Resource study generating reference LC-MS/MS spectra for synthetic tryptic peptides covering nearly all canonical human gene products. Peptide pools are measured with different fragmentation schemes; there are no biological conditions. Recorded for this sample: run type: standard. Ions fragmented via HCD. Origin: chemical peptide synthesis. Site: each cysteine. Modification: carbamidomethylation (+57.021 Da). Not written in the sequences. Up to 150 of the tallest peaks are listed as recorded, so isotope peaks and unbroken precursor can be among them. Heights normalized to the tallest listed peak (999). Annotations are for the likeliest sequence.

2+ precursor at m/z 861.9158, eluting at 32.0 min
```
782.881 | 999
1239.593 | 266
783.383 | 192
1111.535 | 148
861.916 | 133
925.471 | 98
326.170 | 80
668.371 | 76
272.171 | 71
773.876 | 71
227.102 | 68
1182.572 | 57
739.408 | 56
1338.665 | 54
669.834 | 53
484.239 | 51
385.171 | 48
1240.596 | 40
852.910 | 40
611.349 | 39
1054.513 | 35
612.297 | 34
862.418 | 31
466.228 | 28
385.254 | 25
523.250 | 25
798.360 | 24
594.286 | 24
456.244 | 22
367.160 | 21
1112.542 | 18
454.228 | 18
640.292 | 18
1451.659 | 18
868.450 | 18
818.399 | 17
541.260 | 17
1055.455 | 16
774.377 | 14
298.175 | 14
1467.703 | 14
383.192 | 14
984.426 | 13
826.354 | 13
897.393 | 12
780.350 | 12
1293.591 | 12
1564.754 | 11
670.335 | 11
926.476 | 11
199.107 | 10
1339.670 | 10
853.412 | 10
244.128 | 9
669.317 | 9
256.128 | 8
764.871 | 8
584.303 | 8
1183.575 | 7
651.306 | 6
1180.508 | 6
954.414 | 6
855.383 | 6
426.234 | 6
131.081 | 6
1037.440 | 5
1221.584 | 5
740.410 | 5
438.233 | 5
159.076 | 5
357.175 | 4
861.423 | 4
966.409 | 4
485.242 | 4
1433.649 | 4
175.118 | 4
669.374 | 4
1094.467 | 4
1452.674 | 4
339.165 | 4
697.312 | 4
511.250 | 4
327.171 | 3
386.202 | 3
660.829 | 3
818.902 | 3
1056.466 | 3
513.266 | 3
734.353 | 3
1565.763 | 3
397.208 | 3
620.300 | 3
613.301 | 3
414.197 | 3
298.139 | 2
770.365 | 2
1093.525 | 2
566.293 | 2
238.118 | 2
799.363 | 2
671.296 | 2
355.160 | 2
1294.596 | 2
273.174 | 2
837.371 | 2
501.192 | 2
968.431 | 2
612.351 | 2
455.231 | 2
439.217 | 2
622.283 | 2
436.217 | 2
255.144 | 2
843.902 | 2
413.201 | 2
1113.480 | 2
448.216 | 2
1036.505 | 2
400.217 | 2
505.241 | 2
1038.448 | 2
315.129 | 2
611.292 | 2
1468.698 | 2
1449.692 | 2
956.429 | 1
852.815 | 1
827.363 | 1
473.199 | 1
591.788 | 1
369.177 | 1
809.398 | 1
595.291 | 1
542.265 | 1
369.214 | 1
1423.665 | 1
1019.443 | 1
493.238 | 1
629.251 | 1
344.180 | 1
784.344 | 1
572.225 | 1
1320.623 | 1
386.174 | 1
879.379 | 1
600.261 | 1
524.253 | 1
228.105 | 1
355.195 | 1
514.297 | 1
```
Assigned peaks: 175.118 -> y1 +R | 272.171 -> y2 +P | 385.254 -> y3 +L | 514.297 -> y4 +E | 611.349 -> y5 +P | 668.371 -> y6 +G | 739.408 -> y7 +A | 868.450 -> y8 +E | 925.471 -> y9 +G | 1054.513 -> y10 +E | 1111.535 -> y11 +G | 1182.572 -> y12 +A | 591.788 -> y12++ | 1239.593 -> y13 +G | 620.300 -> y13++ | 1338.665 -> y14 +V | 669.834 -> y14++ | 1467.703 -> y15 +E | 734.353 -> y15++ | 1564.754 -> y16 +P | 782.881 -> y16++ | 818.399 -> y17++ +A | 159.076 -> b2 +SA | 256.128 -> b3 +P | 385.171 -> b4 +E | 484.239 -> b5 +V | 541.260 -> b6 +G | 612.297 -> b7 +A | 669.317 -> b8 +G | 798.360 -> b9 +E | 855.383 -> b10 +G | 984.426 -> b11 +E | 1055.455 -> b12 +A | 1451.659 -> b16 | 255.144 -> y2-NH3 | 1036.505 -> y10-H2O | 1093.525 -> y11-H2O | 1221.584 -> y13-H2O | 611.292 -> y13-H2O++ | 660.829 -> y14-H2O++ | 1449.692 -> y15-H2O | 773.876 -> y16-H2O++ | 809.398 -> y17-H2O++ | 238.118 -> b3-H2O | 367.160 -> b4-H2O | 466.228 -> b5-H2O | 523.250 -> b6-H2O | 594.286 -> b7-H2O | 651.306 -> b8-H2O | 780.350 -> b9-H2O | 837.371 -> b10-H2O | 966.409 -> b11-H2O | 1094.467 -> b13-H2O | 1433.649 -> b16-H2O | 131.081 -> a2 | 357.175 -> a4 | 456.244 -> a5 | 513.266 -> a6 | 584.303 -> a7 | 770.365 -> a9 | 956.429 -> a11 | 1423.665 -> a16 | 852.910 -> parent-H2O++ | 861.916 -> parent++ | 199.107 -> PE-CO internal | 227.102 -> PE internal | 298.139 -> APE internal | 315.129 -> GAGE internal | 326.170 -> PEV internal | 355.160 -> EAGP internal | 383.192 -> PEVG internal | 397.208 -> APEV internal | 454.228 -> PEVGA internal | 511.250 -> PEVGAG internal | 228.105 -> PE internal 13C | 273.174 -> y2 13C | 327.171 -> PEV internal 13C | 386.174 -> b4 13C | 455.231 -> PEVGA internal 13C | 485.242 -> b5 13C | 524.253 -> b6-H2O 13C | 542.265 -> b6 13C | 595.291 -> b7-H2O 13C | 612.351 -> y5 13C | 613.301 -> b7 13C | 669.374 -> y6 13C | 670.335 -> y14++ 13C | 740.410 -> y7 13C | 774.377 -> y16-H2O++ 13C | 783.383 -> y16++ 13C | 799.363 -> b9 13C | 818.902 -> y17++ 13C | 853.412 -> parent-H2O++ 13C | 862.418 -> parent++ 13C | 926.476 -> y9 13C | 1056.466 -> b12 13C | 1112.542 -> y11 13C | 1183.575 -> y12 13C | 1240.596 -> y13 13C | 1339.670 -> y14 13C | 1452.674 -> b16 13C | 1468.698 -> y15 13C | 1565.763 -> y16 13C
Best hit: SAPEVGAGEGEAGPELPR
Estimated confidence: 0.99
Elemental formula: C72H115N21O28
Calculated mass: 1721.8220 Da
Explained intensity: 95%
Backbone bonds with an ion: 17 of 17
Order taken from the database: none